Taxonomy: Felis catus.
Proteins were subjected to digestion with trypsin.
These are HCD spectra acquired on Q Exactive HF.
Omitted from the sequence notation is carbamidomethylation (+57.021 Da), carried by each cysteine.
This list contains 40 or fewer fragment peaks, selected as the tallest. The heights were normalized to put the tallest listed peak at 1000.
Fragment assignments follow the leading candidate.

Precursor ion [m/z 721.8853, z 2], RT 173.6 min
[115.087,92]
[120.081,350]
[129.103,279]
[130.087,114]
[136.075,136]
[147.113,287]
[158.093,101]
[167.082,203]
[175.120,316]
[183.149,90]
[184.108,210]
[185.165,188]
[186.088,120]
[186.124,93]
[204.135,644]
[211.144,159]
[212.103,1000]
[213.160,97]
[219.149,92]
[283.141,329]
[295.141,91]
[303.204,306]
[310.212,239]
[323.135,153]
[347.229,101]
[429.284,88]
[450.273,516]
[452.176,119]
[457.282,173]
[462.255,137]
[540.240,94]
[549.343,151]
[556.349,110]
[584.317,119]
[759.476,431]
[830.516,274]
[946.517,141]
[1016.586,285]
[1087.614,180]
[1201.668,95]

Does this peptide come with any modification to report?
No modifications to list.

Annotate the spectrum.
147.11 [y1], 204.14 [y2], 303.20 [y3], 450.27 [y4], 549.34 [y5], 759.48 [y7], 830.52 [y8], 1016.59 [y10], 1087.61 [y11], 1201.67 [y12], 129.10 [y1-H2O], 130.09 [y1-NH3], 186.12 [y2-H2O], 158.09 [int NA-CO], 183.15 [int PL-CO], 184.11 [int PN-CO], 185.17 [int LV-CO], 186.09 [int NA], 211.14 [int PL], 212.10 [int PN], 213.16 [int LV], 283.14 [int PNA], 310.21 [int PLV], 457.28 [int PLVF], 540.24 [int PNAGEA], 556.35 [int PLVFV], 120.08 [imm. F]

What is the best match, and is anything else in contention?
GSPNAGEAPLVFVGK
Match probability: 99%
Could also be: none

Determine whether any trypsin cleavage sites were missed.
Count: 0.